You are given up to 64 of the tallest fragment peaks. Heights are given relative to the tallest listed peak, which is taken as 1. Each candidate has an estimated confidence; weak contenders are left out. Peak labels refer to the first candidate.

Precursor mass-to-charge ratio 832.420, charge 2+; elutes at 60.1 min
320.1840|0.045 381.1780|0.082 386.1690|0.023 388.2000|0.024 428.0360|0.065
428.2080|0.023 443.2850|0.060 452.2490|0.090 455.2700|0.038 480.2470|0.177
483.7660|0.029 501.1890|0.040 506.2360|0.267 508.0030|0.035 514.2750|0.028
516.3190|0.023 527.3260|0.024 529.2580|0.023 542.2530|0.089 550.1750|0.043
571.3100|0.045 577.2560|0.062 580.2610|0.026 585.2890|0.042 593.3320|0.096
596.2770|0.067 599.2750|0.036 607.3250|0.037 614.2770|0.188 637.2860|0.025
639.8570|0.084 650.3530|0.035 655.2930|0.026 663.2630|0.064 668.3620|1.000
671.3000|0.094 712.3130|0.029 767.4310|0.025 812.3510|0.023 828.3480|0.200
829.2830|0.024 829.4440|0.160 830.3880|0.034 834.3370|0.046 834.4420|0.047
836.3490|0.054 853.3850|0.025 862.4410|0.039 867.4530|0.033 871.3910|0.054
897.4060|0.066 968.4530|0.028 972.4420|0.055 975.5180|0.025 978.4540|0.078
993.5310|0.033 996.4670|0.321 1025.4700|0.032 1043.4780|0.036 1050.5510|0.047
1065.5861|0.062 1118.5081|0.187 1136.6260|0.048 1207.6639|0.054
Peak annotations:
- 381.1780: internal PPEG
- 386.1690: b4
- 480.2470: internal PPEGV
- 501.1890: b5
- 571.3100: y6
- 593.3320: internal PPEGVL
- 614.2770: b6
- 650.3530: y7-H2O
- 668.3620: y7
- 671.3000: b7
- 767.4310: y8
- 897.4060: b9
- 975.5180: y10-H2O
- 978.4540: b10-H2O
- 993.5310: y10
- 996.4670: b10
- 1050.5510: y11
Ranked matches:
- AADQDLGPEVPPEGVLG (very likely)
Formula: C72H114N18O27
Intensity explained: 47%
Bond coverage: 7 of 16
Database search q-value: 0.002
Taxon: Camelus dromedarius
Measured neutral mass: 1662.825 Da

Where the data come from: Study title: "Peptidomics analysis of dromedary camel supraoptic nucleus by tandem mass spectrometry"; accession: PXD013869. Taxon: Camelus dromedarius. Keep in mind that nobody digested this sample with a protease before measuring it. Measured on impact HD.